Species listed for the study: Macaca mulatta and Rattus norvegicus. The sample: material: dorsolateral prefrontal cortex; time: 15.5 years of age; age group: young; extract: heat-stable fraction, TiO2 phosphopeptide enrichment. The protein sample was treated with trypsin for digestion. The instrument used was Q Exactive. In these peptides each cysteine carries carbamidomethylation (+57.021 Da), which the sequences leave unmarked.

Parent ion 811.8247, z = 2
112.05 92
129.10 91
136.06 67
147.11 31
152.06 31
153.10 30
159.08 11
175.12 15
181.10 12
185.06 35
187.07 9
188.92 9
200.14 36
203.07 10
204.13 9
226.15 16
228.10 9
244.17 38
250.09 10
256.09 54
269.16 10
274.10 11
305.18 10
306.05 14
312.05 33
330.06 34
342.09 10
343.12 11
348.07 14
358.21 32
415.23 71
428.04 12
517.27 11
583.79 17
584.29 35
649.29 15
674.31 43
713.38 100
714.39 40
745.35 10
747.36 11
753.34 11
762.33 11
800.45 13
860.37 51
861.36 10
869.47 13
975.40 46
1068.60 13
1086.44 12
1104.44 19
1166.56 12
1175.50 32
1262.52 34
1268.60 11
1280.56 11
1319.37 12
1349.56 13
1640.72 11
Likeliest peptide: DSASSAEDGEGSDGPGGK [0.99]
PTMs: none
Formula: C61H95N19O33
Calculated mass: 1621.6340 Da
Precursor error: +0.5 ppm
Cleavages seen: 12 of 17
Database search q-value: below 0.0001
Taxon: Macaca mulatta
Measured neutral mass: 1621.635 Da
Order not shown by the fragments: D1-S2, G9-E10, G11-D13, P15-G16
Fragment ions: 129.10 -> y1-H2O, 415.23 -> y5, 256.09 -> b3-H2O, 860.37 -> y10, 975.40 -> y11, 674.31 -> y8, 185.06 -> b2-H2O, 1262.52 -> y14, 358.21 -> y4, 1175.50 -> y13, 147.11 -> y1, 1104.44 -> y12, 1349.56 -> y15, 1086.44 -> y12-H2O, 274.10 -> b3, 343.12 -> b4-H2O, 203.07 -> b2, 204.13 -> y2